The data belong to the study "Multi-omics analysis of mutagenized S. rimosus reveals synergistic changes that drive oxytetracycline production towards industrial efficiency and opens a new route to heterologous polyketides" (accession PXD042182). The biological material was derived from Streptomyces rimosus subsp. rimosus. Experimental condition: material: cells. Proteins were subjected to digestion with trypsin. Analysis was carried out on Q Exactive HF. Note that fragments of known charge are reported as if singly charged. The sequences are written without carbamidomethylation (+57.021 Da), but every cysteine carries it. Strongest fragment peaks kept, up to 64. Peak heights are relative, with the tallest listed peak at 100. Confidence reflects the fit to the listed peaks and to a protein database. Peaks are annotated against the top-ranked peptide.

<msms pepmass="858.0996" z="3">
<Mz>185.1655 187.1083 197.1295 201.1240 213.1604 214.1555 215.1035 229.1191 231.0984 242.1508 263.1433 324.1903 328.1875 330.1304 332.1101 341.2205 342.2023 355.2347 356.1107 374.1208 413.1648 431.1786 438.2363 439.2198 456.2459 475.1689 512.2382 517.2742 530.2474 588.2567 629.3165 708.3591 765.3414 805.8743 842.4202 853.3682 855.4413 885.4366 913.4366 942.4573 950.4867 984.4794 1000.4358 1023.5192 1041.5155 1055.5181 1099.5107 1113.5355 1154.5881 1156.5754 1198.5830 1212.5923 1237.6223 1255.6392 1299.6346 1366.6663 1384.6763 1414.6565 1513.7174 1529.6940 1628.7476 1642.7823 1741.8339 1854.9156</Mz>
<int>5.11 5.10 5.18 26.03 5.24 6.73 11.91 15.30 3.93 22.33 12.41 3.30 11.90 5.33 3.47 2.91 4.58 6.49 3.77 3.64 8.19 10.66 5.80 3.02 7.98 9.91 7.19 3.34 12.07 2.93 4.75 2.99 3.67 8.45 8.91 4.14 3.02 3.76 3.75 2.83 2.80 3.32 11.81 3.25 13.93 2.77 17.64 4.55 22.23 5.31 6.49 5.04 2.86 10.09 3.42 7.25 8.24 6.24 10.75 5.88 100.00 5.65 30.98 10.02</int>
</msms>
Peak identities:
263.1433	y2+ +LM
215.1035	b2+ +VD
330.1304	b3+ +D
431.1786	b4+ +T
530.2474	b5+ +V
629.3165	b6+ +V
913.4366	b8+ +FH
1154.5881	b10+ +QL
1255.6392	b11+ +T
1384.6763	b12+ +E
1513.7174	b13+ +E
1628.7476	b14+ +D
1741.8339	b15+ +I
1854.9156	b16+ +I
413.1648	b4-H2O+
512.2382	b5-H2O+
1237.6223	b11-H2O+
1366.6663	b12-H2O+
805.8743	b14-H2O++
187.1083	a2+
185.1655	internal-IV-CO
201.1240	internal-TV
213.1604	internal-IV
214.1555	internal-QL-CO
229.1191	internal-DI
231.0984	internal-TE
242.1508	internal-QL
328.1875	internal-IVD
332.1101	internal-DDT
341.2205	internal-QIV
342.2023	internal-DII
355.2347	internal-IIQ
356.1107	internal-EED-H2O
374.1208	internal-EED
456.2459	internal-QIVD
475.1689	internal-TEED
Assignment: VDDTVVFHQLTEEDIIQIVDLM, 99%
Monoisotopic mass: 2571.2778 Da | Mass error: -0.3 ppm | Source protein: ATP-dependent Clp protease ATP-binding subunit ClpC1 (clpC4, A0ABY3Z1N9) | Species: Streptomyces rimosus | Cleavage: one end was not made by the enzyme